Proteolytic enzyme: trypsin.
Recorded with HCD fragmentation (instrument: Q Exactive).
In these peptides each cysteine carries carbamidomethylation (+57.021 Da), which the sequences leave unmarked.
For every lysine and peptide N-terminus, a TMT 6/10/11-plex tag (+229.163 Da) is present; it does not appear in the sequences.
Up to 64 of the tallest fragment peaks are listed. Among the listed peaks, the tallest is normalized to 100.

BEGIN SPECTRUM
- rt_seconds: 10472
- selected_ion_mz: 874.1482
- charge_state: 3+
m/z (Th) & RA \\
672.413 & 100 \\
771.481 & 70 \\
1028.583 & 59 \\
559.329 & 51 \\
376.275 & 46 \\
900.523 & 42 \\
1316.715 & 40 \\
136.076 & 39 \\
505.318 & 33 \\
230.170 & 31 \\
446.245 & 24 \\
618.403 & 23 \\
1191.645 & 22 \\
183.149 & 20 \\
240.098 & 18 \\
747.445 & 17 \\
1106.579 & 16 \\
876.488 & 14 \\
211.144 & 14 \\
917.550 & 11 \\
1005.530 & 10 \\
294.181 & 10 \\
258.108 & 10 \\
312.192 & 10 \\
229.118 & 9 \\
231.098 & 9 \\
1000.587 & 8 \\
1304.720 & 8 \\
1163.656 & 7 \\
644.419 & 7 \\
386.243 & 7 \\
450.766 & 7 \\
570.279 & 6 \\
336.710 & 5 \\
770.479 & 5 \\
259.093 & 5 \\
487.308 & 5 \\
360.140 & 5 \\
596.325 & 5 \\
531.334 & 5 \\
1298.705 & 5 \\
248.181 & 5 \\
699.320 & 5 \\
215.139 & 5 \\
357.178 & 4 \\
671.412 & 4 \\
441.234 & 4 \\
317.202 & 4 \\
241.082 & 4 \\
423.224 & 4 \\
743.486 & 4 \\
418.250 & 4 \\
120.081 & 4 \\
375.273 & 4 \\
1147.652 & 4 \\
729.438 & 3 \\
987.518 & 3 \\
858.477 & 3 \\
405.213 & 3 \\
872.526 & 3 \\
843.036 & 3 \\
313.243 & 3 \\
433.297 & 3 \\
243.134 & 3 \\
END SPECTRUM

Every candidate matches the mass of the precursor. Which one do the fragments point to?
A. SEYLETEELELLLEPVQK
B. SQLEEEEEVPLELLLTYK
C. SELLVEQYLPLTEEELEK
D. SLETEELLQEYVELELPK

Candidate C. b and y ions matched: 3 for A, 2 for B, 17 for C and 3 for D.

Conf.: almost certain
Annotation:
y1: 376.275
y2: 505.318
y3: 618.403
y4: 747.445
y5: 876.488
y6: 1005.530
y7: 1106.579
y9: 1316.715
b1: 317.202
b2: 446.245
b3: 559.329
b4: 672.413
b5: 771.481
b6: 900.523
b7: 1028.583
b8: 1191.645
b9: 1304.720
y2-H2O: 487.308
y4-H2O: 729.438
y5-H2O: 858.477
y6-H2O: 987.518
y9-H2O: 1298.705
a2: 418.250
a3: 531.334
a4: 644.419
a5: 743.486
a6: 872.526
a7: 1000.587
a8: 1163.656
LP-CO internal: 183.149
LP internal: 211.144
LT internal: 215.139
VE internal: 229.118
TE internal: 231.098
EQ-H2O internal: 240.098
EE-H2O internal: 241.082
EL internal: 243.134
EQ internal: 258.108
EE internal: 259.093
PLT-H2O internal: 294.181
PLT internal: 312.192
VEQ internal: 357.178
TEE internal: 360.140
QYL internal: 405.213
PLTE internal: 441.234
PLTEE internal: 570.279
PLTEEE internal: 699.320
immonium Y: 136.076
whole tag: 230.170